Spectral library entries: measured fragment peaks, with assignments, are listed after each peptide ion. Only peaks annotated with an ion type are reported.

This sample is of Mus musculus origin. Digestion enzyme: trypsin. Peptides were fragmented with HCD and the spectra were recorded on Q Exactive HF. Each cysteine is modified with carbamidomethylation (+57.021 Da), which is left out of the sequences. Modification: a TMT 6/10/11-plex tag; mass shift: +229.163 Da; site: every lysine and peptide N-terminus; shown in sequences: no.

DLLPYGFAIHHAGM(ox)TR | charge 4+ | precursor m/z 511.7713
> 120.081 = 3162 <immonium F>
> 136.076 = 1107 <immonium Y>
> 158.092 = 253 <y1-NH3>
> 175.119 = 948 <y1>
> 177.102 = 1292 <internal GF-CO>
> 205.097 = 1536 <internal GF>
> 209.103 = 775 <internal HA>
> 219.113 = 337 <internal FA>
> 221.092 = 374 <internal YG>
> 223.156 = 265 <internal IH-CO>
> 230.170 = 430 <intact tag>
> 233.129 = 2493 <internal PY-CO>
> 247.130 = 341 <internal HH-CO>
> 251.150 = 450 <internal IH>
> 259.140 = 738 <y2-NH3>
> 261.123 = 627 <internal PY>
> 275.125 = 1141 <internal HH>
> 276.135 = 1478 <y5 2+>
> 276.167 = 526 <y2>
> 312.664 = 309 <y6-CH4SO 2+>
> 318.145 = 695 <internal PYG>
> 322.187 = 430 <internal AIH>
> 344.663 = 240 <y6 2+>
> 345.197 = 10000 <b1>
> 368.160 = 921 <internal YGF>
> 381.194 = 462 <y7-CH4SO 2+>
> 388.209 = 243 <internal IHH>
> 413.192 = 417 <y7 2+>
> 416.225 = 1077 <y4-CH4SO>
> 430.286 = 3667 <a2>
> 439.197 = 273 <internal YGFA>
> 458.281 = 8481 <b2>
> 480.224 = 445 <y4>
> 487.262 = 2786 <y5-CH4SO>
> 543.371 = 1404 <a3>
> 551.260 = 1058 <y5>
> 571.365 = 6064 <b3>
> 607.294 = 392 <y11 2+>
> 624.321 = 3792 <y6-CH4SO>
> 688.320 = 864 <y6>
> 761.380 = 2542 <y7-CH4SO>
> 825.378 = 364 <y7>
> 874.464 = 667 <y8-CH4SO>
> 945.500 = 343 <y9-CH4SO>
> 1149.588 = 262 <y11-CH4SO>
Confidence: very high, 99%

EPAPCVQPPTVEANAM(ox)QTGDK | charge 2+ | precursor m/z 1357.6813
> 169.097 = 480 <internal PA>
> 230.096 = 703 <internal PC-CO>
> 230.170 = 10000 <intact tag>
> 258.091 = 3194 <internal PC>
> 266.150 = 869 <internal PAP>
> 296.160 = 794 <internal PPT>
> 331.217 = 2930 <a1>
> 357.159 = 1642 <internal PCV>
> 359.212 = 7219 <b1>
> 376.275 = 6505 <y1>
> 395.229 = 668 <internal PPTV>
> 426.180 = 911 <internal PAPC>
> 456.265 = 2727 <b2>
> 485.217 = 1587 <internal PCVQ>
> 491.303 = 633 <y2>
> 499.308 = 2559 <a3>
> 524.272 = 1105 <internal PPTVE>
> 525.249 = 680 <internal PAPCV>
> 527.303 = 4107 <b3>
> 548.324 = 1947 <y3>
> 595.309 = 422 <internal PPTVEA>
> 649.371 = 1764 <y4>
> 653.305 = 419 <internal PAPCVQ>
> 756.390 = 735 <a5>
> 777.429 = 610 <y5>
> 784.387 = 1744 <b5>
> 855.461 = 1268 <a6>
> 860.470 = 1445 <y6-CH4SO>
> 883.453 = 817 <b6>
> 931.503 = 483 <y7-CH4SO>
> 983.518 = 284 <a7>
> 1011.512 = 1421 <b7>
> 1045.542 = 471 <y8-CH4SO>
> 1046.547 = 517 <y8-CH4SO iso1>
> 1245.622 = 494 <y10-CH4SO>
> 1639.844 = 746 <y14-CH4SO>
> 1640.857 = 996 <y14-CH4SO iso1>
> 1641.850 = 1292 <y14-CH4SO iso2>
Confidence: very high, 99%

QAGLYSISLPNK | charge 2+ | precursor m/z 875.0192
> 136.076 = 569 <immonium Y>
> 201.123 = 332 <internal SI>
> 230.170 = 10000 <intact tag>
> 330.234 = 1622 <a1>
> 358.228 = 4353 <b1>
> 376.275 = 3047 <y1>
> 401.271 = 878 <a2>
> 429.266 = 1191 <b2>
> 486.287 = 2888 <b3>
> 490.319 = 401 <y2>
> 571.376 = 1392 <a4>
> 587.371 = 7100 <y3>
> 599.372 = 3169 <b4>
> 700.455 = 1104 <y4>
> 734.440 = 1004 <a5>
> 762.435 = 2250 <b5>
> 787.485 = 571 <y5>
> 831.456 = 1255 <b6-H2O>
> 849.469 = 2035 <b6>
> 934.555 = 397 <a7>
> 962.547 = 339 <b7>
> 1032.563 = 334 <b8-NH3>
> 1049.582 = 1383 <b8>
> 1144.650 = 321 <b9-H2O>
Confidence: very high, 99%

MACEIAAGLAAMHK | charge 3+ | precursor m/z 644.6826
> 133.043 = 296 <immonium C(cam)>
> 143.081 = 431 <internal AA>
> 143.118 = 485 <internal GL-CO>
> 171.113 = 410 <internal GL>
> 185.129 = 363 <internal IA>
> 200.103 = 555 <internal AAG>
> 230.170 = 4502 <intact tag>
> 241.112 = 213 <internal MH-CO>
> 242.150 = 775 <internal AGL>
> 256.165 = 230 <internal IAA>
> 257.171 = 2612 <y2 2+>
> 269.106 = 535 <internal MH>
> 290.080 = 320 <internal CE>
> 313.187 = 411 <internal IAAG>
> 322.691 = 429 <y3 2+>
> 333.215 = 392 <a1>
> 358.209 = 233 <y4 2+>
> 361.117 = 241 <internal ACE>
> 361.210 = 1208 <b1>
> 376.275 = 6377 <y1>
> 393.728 = 262 <y5 2+>
> 404.252 = 280 <a2>
> 432.247 = 1583 <b2>
> 495.324 = 252 <y2-H2O>
> 513.334 = 5737 <y2>
> 564.283 = 544 <a3>
> 592.278 = 2345 <b3>
> 693.326 = 1570 <a4>
> 715.412 = 1726 <y4>
> 721.321 = 10000 <b4>
> 786.449 = 1577 <y5>
> 806.410 = 873 <a5>
> 834.405 = 3738 <b5>
> 905.442 = 2732 <b6>
> 956.554 = 436 <y7>
> 976.479 = 1406 <b7>
> 1027.592 = 320 <y8>
> 1033.500 = 3582 <b8>
> 1098.628 = 222 <y9>
> 1146.584 = 377 <b9>
> 1217.622 = 199 <b10>
Confidence: very high, 99%

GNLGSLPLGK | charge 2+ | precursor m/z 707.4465
> 230.170 = 9701 <intact tag>
> 287.192 = 2464 <b1>
> 373.240 = 725 <a2>
> 376.275 = 3404 <y1>
> 401.234 = 4518 <b2>
> 433.297 = 3889 <y2>
> 486.324 = 1550 <a3>
> 514.320 = 728 <b3>
> 571.341 = 2418 <b4>
> 630.378 = 2655 <a5>
> 643.435 = 10000 <y4>
> 658.373 = 6889 <b5>
> 743.462 = 3140 <a6>
> 753.447 = 736 <b6-H2O>
> 756.519 = 1548 <y5>
> 771.456 = 3427 <b6>
> 843.551 = 506 <y6>
> 900.571 = 518 <y7>
Confidence: very high, 99%